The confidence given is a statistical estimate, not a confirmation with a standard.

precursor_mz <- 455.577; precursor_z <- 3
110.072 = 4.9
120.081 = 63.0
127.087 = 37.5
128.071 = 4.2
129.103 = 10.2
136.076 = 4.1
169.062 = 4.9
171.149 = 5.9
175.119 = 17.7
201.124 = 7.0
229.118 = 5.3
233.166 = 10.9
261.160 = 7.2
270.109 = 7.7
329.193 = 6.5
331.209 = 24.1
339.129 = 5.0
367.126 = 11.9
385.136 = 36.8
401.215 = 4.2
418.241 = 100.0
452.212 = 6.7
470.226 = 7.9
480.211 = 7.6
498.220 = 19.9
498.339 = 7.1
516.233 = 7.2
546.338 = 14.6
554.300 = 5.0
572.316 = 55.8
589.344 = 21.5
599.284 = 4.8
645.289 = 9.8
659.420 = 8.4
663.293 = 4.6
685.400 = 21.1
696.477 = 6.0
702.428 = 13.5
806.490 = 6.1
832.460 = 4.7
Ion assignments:
| m/z | ion |
|---|---|
| 175.12 | y1 +R |
| 331.21 | y3 +GV |
| 418.24 | y4 +S |
| 589.34 | y5 +K(+43.01) |
| 702.43 | y6 +L |
| 516.23 | b5 |
| 663.29 | b6 +F |
| 401.22 | y4-NH3 |
| 572.32 | y5-NH3 |
| 685.40 | y6-NH3 |
| 169.06 | b2-H2O |
| 270.11 | b3-H2O |
| 385.14 | b4-H2O |
| 498.22 | b5-H2O |
| 645.29 | b6-H2O |
| 201.12 | internal DL-CO |
| 229.12 | internal DL |
| 233.17 | internal LF-CO |
| 261.16 | internal LF |
| 120.08 | imm F |
Sequence: EGTDLFLK(+43.01)SGVR (confidence 90%)
Modified residues: carbamylation on K8; Explained intensity: 72%; Bonds covered: 6 of 11; From protein: Small ribosomal subunit protein uS4 (rpsD, A0A0M3F0X6); Protein positions: 15-26; Observed mass: 1363.709 Da; Residues the ladder does not order: E1-L5, G10-V11

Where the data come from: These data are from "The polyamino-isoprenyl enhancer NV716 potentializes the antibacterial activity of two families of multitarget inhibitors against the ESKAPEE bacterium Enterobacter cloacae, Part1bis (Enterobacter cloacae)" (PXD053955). The sample material stems from Enterobacter cloacae. Conditions of this sample: strain: ATCC 23355; material: cell lysate; extract: streptavidin enrichment of click-labelled proteins. Protease: trypsin. Spectra were acquired on Q Exactive Plus. Note that fragments of known charge are reported as if singly charged.